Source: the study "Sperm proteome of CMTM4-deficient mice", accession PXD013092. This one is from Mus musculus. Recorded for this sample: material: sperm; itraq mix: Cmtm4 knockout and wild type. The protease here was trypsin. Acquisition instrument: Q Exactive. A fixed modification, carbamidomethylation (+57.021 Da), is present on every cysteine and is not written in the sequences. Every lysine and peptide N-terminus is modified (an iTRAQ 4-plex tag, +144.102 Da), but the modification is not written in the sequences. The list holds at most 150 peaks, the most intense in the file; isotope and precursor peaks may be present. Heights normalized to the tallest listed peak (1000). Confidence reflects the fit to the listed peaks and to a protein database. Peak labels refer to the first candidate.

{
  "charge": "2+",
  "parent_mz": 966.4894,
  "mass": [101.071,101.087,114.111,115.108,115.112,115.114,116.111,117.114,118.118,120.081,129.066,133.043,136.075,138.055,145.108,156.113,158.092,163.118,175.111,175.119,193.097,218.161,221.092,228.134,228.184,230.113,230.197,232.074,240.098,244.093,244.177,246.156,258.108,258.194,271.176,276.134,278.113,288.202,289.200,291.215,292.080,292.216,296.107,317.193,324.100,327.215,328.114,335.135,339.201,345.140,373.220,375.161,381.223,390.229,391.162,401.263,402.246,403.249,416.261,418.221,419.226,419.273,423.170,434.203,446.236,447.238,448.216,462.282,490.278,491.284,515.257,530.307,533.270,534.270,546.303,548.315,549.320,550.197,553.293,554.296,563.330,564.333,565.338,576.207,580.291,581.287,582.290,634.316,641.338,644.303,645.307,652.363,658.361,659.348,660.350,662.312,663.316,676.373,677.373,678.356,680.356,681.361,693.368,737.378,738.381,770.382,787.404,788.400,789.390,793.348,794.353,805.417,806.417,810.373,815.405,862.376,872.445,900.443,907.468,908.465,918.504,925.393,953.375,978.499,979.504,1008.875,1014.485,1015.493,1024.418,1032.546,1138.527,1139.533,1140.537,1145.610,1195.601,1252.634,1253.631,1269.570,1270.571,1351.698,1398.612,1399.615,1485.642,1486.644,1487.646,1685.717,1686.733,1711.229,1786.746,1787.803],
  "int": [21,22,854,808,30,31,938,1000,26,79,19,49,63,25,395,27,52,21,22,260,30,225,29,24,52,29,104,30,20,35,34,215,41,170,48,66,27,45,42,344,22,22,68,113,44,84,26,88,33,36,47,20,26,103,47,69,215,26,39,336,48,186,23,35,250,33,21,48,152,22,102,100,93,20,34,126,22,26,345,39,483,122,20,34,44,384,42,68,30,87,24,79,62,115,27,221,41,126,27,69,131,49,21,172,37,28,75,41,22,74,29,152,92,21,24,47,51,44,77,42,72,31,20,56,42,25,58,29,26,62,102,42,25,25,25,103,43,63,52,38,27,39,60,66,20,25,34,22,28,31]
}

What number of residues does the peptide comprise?
Length: 13 residues.

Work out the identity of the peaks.
immonium Q (101.071), reporter ion (114.111), reporter ion (115.108), reporter ion (115.112), reporter ion (115.114), reporter ion (116.111), reporter ion (117.114), reporter ion isotope (118.118), immonium C(cam) (133.043), immonium Y (136.075), cleaved tag (145.108), internal-GY-CO (193.097), internal-GY (221.092), internal-NI (228.134), internal-EQ-CO (230.113), a1 (230.197), internal-EQ-H2O (240.098), internal-EQ (258.108), b1 (258.194), internal-YN (278.113), y1 (291.215), y1 isotope (292.216), internal-CY-CO (296.107), internal-CY (324.100), internal-GYN (335.135), a2 (390.229), y2-H2O (401.263), y2-NH3 (402.246), y2-NH3 isotope (403.249), b2 (418.221), b2 isotope (419.226), y2 (419.273), internal-CYV (423.170), internal-VGYN (434.203), internal-GYNI (448.216), y3-H2O (530.307), y3 (548.315), y3 isotope (549.320), a3 (553.293), a3 isotope (554.296), b3 (581.287), b3 isotope (582.290), a4 (652.363), y4-H2O (658.361), y4-NH3 (659.348), y4-NH3 isotope (660.350), y4 (676.373), y4 isotope (677.373), b4 (680.356), b4 isotope (681.361), b5 (737.378), b5 isotope (738.381), y5-H2O (787.404), y5 (805.417), y5 isotope (806.417), a6 (872.445), b6 (900.443), y6 (918.504), b7 (1014.485), b7 isotope (1015.493), y7 (1032.546), y8 (1195.601), y9 (1252.634), y9 isotope (1253.631), y10 (1351.698)

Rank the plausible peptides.
LCYVGYNIEQEQK, confident

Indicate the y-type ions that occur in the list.
y1, y2, y3, y4, y5, y6, y7, y8, y9 and y10.

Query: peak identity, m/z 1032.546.
mz=1032.546; ion=y7; description=the last 7 residues (NIEQEQK), charge 1+